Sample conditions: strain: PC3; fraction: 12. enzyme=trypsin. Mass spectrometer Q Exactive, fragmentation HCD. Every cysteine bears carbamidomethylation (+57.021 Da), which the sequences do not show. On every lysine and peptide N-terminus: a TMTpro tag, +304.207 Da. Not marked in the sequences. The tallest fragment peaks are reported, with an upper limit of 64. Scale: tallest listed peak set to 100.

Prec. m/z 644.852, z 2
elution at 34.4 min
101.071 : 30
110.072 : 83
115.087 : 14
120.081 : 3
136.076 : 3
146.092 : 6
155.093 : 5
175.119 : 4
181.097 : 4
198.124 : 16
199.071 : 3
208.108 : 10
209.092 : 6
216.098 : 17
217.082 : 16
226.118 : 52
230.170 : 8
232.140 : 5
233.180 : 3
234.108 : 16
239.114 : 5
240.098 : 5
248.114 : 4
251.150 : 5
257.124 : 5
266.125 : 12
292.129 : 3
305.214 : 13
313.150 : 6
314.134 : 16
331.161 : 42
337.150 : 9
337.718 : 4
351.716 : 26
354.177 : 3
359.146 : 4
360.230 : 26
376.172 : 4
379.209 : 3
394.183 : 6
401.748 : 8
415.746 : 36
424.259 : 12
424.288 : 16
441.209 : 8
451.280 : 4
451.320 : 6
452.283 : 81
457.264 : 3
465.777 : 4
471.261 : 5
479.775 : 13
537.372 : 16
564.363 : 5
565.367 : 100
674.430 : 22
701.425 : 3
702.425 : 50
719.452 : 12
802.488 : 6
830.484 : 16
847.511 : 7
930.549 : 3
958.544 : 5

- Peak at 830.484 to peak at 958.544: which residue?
  Peak-to-peak difference 128.060; matches glutamine (Q), residue mass 128.059.

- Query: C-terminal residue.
  That is serine (S).

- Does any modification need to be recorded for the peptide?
  No.

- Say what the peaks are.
  y2+ (234.108) | y3+ (331.161) | b1+ (452.283) | b2+ (565.367) | b3+ (702.425) | b4+ (830.484) | b4++ (415.746) | b5+ (958.544) | b5++ (479.775) | y2-H2O+ (216.098) | y2-NH3+ (217.082) | y3-H2O+ (313.150) | y3-NH3+ (314.134) | y4-H2O+ (441.209) | b5-NH3++ (471.261) | a1+ (424.288) | a2+ (537.372) | a3+ (674.430) | a4+ (802.488) | a5+ (930.549) | int(QP-CO) (198.124) | int(QP) (226.118) | int(IH) (251.150) | int(QQ) (257.124) | int(HQ) (266.125) | int(QQP) (354.177) | int(IHQ) (379.209) | int(HQQ) (394.183) | imm(Q) (101.071) | imm(H) (110.072) | imm(F) (120.081) | intact tag (305.214)

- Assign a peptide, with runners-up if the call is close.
  FIHQQPQS, probability 0.99

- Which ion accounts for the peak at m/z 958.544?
  The peak at m/z 958.544 belongs to b5+, i.e. the first 5 residues (FIHQQ), charge 1+.